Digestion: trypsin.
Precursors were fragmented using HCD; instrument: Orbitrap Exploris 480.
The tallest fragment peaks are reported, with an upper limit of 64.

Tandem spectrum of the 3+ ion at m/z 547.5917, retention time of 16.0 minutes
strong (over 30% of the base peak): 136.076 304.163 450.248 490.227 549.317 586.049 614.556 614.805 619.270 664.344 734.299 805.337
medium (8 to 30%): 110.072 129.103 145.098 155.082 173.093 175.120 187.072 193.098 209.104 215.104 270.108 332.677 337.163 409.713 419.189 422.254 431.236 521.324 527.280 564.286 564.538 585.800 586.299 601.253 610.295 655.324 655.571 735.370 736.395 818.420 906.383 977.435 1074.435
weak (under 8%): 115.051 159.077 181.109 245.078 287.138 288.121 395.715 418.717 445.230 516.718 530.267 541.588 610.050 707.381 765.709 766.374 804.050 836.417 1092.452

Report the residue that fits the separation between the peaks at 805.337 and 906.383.
A residue mass of 101.048, that of threonine (T), matches the observed gap of 101.046.

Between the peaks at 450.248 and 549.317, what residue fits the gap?
Gap: 99.069 | Match: valine (V) | Residue mass: 99.068

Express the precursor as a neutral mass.
Multiplying (m/z − 1.00728) by 3 gives a neutral mass of 1639.753 Da.

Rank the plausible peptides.
HAGALVDATADEADER
Certainty: confident
Next best: none

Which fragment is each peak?
y6 at 734.299, b7 at 664.344, y2 at 304.163, b5 at 450.248, y7 at 805.337, y5 at 619.270, b6 at 549.317, y4 at 490.227, y8 at 906.383, y1 at 175.120, b4 at 337.163, b2 at 209.104, immonium H at 110.072, b9-H2O at 818.420, b9-H2O 2+ at 409.713, internal-DAT-H2O at 270.108, internal-AT-CO at 145.098, y3 at 419.189, internal-VD at 215.104, b7 2+ at 332.677, a5 at 422.254, internal-DA at 187.072, internal-AT at 173.093, y10-H2O at 1074.435, internal-AT-H2O at 155.082, a6 at 521.324, y10 at 1092.452, internal-DAT at 288.121, internal-DE at 245.078, internal-DA-CO at 159.077, b10-H2O 2+ at 445.230, b9 2+ at 418.717, a2 at 181.109, prec-H2O 3+ at 541.588, y2-NH3 at 287.138